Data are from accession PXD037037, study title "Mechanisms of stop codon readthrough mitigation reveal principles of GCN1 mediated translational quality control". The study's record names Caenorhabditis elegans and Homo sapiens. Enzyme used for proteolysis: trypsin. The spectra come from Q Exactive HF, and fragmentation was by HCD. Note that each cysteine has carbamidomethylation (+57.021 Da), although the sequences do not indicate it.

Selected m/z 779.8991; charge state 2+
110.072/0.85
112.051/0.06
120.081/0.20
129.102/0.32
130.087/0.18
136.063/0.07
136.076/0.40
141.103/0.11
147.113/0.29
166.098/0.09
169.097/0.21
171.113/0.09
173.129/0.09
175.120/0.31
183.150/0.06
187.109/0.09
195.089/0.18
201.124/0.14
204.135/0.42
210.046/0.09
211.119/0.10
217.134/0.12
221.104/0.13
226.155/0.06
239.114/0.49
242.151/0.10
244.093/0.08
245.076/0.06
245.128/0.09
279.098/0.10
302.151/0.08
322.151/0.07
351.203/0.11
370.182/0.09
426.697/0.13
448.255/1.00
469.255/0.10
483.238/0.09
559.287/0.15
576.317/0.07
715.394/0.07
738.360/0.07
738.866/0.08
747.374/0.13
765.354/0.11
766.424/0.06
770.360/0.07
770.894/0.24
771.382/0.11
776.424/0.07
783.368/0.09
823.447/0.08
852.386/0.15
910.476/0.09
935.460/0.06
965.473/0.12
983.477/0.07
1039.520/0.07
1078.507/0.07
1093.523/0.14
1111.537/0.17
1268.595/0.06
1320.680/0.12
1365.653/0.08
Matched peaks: 147.113 is y1, 204.135 is y2, 351.203 is y3, 448.255 is y4, 576.317 is y5, 776.424 is y7, 1320.680 is y13, 239.114 is b2, 783.368 is b8, 983.477 is b10, 1111.537 is b11, 129.102 is y1-18, 130.087 is y1-17, 187.109 is y2-17, 559.287 is y5-17, 221.104 is b2-18, 322.151 is b3-18, 765.354 is b8-18, 852.386 is b9-18, 426.697 is b9-18(2+), 965.473 is b10-18, 483.238 is b10-18(2+), 1093.523 is b11-18, 211.119 is a2, 770.894 is prec-18(2+), 771.382 is prec-17(2+), 173.129 is internal TV-28, 201.124 is internal TV, 217.134 is internal PF-28, 242.151 is internal LQ, 244.093 is internal GDA, 245.128 is internal PF, 302.151 is internal PFG, 110.072 is H immonium, 120.081 is F immonium
Rank 1: HTTGDATVSLQPFGK (confidence 0.99)
PTMs: none
Calculated mass: 1557.7787 Da
Share of listed intensity explained: 69%
Protein's organism: Caenorhabditis elegans